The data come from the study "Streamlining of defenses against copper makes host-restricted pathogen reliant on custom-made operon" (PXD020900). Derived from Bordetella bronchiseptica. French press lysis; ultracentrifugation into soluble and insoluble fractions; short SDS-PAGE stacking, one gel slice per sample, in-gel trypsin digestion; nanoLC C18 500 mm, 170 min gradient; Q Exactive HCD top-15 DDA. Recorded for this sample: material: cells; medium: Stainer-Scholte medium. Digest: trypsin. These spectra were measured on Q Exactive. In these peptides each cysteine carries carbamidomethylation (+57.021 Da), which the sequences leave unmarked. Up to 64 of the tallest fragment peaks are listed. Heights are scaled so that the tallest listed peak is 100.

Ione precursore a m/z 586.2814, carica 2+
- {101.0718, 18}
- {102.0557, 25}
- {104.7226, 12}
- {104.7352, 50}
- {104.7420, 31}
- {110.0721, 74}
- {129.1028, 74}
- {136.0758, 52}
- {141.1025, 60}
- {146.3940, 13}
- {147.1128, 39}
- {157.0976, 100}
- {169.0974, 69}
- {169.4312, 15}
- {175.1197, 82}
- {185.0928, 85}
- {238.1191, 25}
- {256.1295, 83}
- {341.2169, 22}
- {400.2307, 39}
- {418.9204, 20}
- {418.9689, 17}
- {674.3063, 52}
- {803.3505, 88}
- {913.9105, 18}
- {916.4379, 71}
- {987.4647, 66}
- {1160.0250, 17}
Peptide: SPALENCPQR
Estimated confidence: near certain, 99%
Modified residues: only the fixed ones | Elemental formula: C47H78N16O17S | Calculated mass: 1170.5452 Da | Precursor mass error: +2.6 ppm | Share of listed intensity explained: 65% | Cleavages seen: 6 of 9 | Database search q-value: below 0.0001 | Protein's organism: Bordetella bronchiseptica | Order not fixed by the main ion series: S1-P2, N6-C7, P8-Q9
What each peak is:
- {101.0718, 18} <immonium Q>
- {102.0557, 25} <immonium E>
- {104.7226, 12} <?>
- {104.7352, 50} <?>
- {104.7420, 31} <?>
- {110.0721, 74} <?>
- {129.1028, 74} <?>
- {136.0758, 52} <?>
- {141.1025, 60} <internal-PA-CO>
- {146.3940, 13} <?>
- {147.1128, 39} <?>
- {157.0976, 100} <a(2)>
- {169.0974, 69} <internal-PA>
- {169.4312, 15} <?>
- {175.1197, 82} <y(1)>
- {185.0928, 85} <b(2)>
- {238.1191, 25} <b(3)-H2O>
- {256.1295, 83} <b(3)>
- {341.2169, 22} <?>
- {400.2307, 39} <y(3)>
- {418.9204, 20} <?>
- {418.9689, 17} <?>
- {674.3063, 52} <y(5)>
- {803.3505, 88} <y(6)>
- {913.9105, 18} <?>
- {916.4379, 71} <y(7)>
- {987.4647, 66} <y(8)>
- {1160.0250, 17} <?>